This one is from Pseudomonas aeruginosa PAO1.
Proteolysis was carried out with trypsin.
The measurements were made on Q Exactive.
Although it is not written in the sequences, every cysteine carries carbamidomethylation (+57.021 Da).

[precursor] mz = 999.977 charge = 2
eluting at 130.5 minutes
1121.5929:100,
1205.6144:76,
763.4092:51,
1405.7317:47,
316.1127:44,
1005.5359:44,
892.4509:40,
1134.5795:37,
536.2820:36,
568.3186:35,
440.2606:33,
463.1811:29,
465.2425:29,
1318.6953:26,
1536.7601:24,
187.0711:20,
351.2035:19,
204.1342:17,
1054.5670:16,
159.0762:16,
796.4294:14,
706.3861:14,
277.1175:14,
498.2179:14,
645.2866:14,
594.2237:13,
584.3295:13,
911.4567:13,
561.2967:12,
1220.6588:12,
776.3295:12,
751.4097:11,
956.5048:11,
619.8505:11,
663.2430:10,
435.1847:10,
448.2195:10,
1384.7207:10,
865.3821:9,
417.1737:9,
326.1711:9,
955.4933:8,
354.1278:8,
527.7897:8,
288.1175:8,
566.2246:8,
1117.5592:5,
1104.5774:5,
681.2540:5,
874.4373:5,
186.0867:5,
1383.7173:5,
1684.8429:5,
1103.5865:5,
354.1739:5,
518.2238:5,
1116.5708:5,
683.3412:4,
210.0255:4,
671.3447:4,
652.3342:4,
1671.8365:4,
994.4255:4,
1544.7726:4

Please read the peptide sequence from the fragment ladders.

The precursor appears at m/z 999.977 with charge 2+; its neutral mass is 1997.939 Da.

Starting from water plus a proton (19.018), the y series reads from the C-terminus:
y2 204.1342: +185.1164 = a gap that fits G + K (order open)
y3 351.2035: +147.0693 = F
y4 465.2425: +114.0390 = N
y5 536.2820: +71.0395 = A
y7 706.3861: +170.1041 = a gap that fits A + V, or G + L/I (order open)
y8 763.4092: +57.0231 = G
y9 892.4509: +129.0417 = E
y10 1005.5359: +113.0850 = L/I
y11 1134.5795: +129.0436 = E
y12 1205.6144: +71.0349 = A
y13 1318.6953: +113.0809 = L/I
y14 1405.7317: +87.0364 = S
y15 1536.7601: +131.0284 = M
Intact peptide (MH+) less the final y ion: 462.19 = a gap, not read here

The b ladder begins at 1.007 (a proton) and is read from the N-terminus:
b(n) 187.0711: +186.0638 = a gap that fits W, or A + D, or E + G (order open)
b(n) 316.1127: +129.0416 = E
b(n) 463.1811: +147.0684 = F
b(n) 594.2237: +131.0426 = M
b(n) 681.2540: +87.0303 = S
b(n) 865.3821: +184.1281 = a gap that fits A + L/I (order open)
b(n) 994.4255: +129.0434 = E

Partial sequence: [186.0638 Da]EFMSLAELEG[170.1041 Da]ANF[185.1164 Da]. Mass does not tell L from I, so L stands for either.

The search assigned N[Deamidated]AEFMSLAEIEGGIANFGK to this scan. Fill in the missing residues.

N[Deamidated]A accounts for the 186.0638 gap (calc. 186.064).
GI accounts for the 170.1041 gap (calc. 170.106).
GK accounts for the 185.1164 gap (calc. 185.116).
The peptide's calculated mass is 1997.940 Da.

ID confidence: 99%
Annotated peaks: 1205.6144 [y12]; 763.4092 [y8]; 1405.7317 [y14]; 316.1127 [b3]; 1005.5359 [y10]; 892.4509 [y9]; 1134.5795 [y11]; 536.2820 [y5]; 463.1811 [b4]; 465.2425 [y4]; 1318.6953 [y13]; 1536.7601 [y15]; 187.0711 [b2]; 351.2035 [y3]; 204.1342 [y2]; 159.0762 [a2]; 706.3861 [y7]; 277.1175 [internal EF]; 594.2237 [b5]; 776.3295 [b7-H2O]; 663.2430 [b6-H2O]; 435.1847 [a4]; 448.2195 [y4-NH3]; 865.3821 [b8]; 288.1175 [a3]; 566.2246 [a5]; 1117.5592 [y11-NH3]; 681.2540 [b6]; 874.4373 [y9-H2O]; 186.0867 [internal AN]; 1116.5708 [y11-H2O]; 994.4255 [b9]